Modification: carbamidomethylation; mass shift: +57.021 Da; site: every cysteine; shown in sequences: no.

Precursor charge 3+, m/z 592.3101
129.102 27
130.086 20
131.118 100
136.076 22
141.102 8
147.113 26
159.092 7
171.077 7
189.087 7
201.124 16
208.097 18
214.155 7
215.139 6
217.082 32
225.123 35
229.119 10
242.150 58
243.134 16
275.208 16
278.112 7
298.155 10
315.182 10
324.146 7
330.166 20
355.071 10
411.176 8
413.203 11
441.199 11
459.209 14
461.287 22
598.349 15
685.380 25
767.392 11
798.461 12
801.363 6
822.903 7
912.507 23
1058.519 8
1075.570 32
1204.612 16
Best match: LQTDLEYNLSHWKK [very strong]
Modifications: none; Mass error: +2.0 ppm; Share of listed intensity explained: 75%; Taxon: Leishmania tarentolae; Order not shown by the fragments: L1-Q2, T3-L5
Fragment assignments: 129.102 y1-18 | 130.086 y1-17 | 136.076 imm. Y | 147.113 y1 | 159.092 imm. W | 189.087 int(TD-28) | 201.124 int(LS) | 214.155 a2 | 215.139 int(LE-28) | 217.082 int(TD) | 225.123 b2-17 | 229.119 int(DL) | 242.150 b2 | 243.134 int(LE) | 275.208 y2 | 278.112 int(YN) | 315.182 int(WK) | 324.146 int(HW) | 330.166 int(TDL) | 411.176 int(SHW) | 441.199 b4-17 | 459.209 int(TDLE) | 461.287 y3 | 598.349 y4 | 685.380 y5 | 767.392 y12^2 | 798.461 y6 | 822.903 y13-17^2 | 912.507 y7 | 1075.570 y8 | 1204.612 y9

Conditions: The study's record names Leishmania tarentolae and Trypanosoma cruzi cruzi. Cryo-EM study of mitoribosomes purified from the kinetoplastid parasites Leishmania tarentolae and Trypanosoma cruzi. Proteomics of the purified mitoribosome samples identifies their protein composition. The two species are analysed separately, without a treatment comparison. The digestion used trypsin. Measured on Q Exactive (HCD).